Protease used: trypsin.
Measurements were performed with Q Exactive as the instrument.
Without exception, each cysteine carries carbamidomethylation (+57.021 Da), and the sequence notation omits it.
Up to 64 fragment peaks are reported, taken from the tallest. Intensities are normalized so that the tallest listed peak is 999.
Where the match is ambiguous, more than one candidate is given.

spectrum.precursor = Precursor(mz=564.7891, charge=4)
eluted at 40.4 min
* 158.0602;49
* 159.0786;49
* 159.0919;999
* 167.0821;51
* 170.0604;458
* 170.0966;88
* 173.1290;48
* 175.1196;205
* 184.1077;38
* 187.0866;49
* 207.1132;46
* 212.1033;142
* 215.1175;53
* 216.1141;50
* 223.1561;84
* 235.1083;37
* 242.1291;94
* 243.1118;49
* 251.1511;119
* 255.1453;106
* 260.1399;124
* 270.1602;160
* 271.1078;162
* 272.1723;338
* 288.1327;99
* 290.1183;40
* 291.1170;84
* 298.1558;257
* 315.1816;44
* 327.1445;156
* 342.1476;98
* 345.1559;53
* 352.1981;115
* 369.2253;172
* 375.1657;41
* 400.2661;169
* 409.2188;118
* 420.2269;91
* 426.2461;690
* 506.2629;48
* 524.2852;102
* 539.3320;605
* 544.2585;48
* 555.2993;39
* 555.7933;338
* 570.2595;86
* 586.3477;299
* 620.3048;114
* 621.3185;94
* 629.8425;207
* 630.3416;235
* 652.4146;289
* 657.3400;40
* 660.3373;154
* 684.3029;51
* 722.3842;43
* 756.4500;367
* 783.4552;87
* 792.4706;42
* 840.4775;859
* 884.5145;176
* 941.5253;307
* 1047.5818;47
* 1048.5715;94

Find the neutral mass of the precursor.
By the relation M = (m/z − 1.00728) × 4, M is 2255.127 Da.

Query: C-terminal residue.
Arginine, symbol R.

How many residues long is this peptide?
Number of residues: 18.

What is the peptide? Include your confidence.
WKPPM(ox)IDNPNYQGIWKPR - 99%

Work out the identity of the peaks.
imm. W	159.0919
y1	175.1196
b4++	255.1453
y2	272.1723
b2-NH3	298.1558
b2	315.1816
internal PPM(ox)	342.1476
internal PNY	375.1657
y3	400.2661
y10+++	420.2269
y8++	524.2852
internal PPM(ox)ID	570.2595
y4	586.3477
y10-NH3++	621.3185
y10++	629.8425
y10++ M+1	630.3416
internal PPM(ox)IDN	684.3029
y6	756.4500
y7	884.5145
y8	1047.5818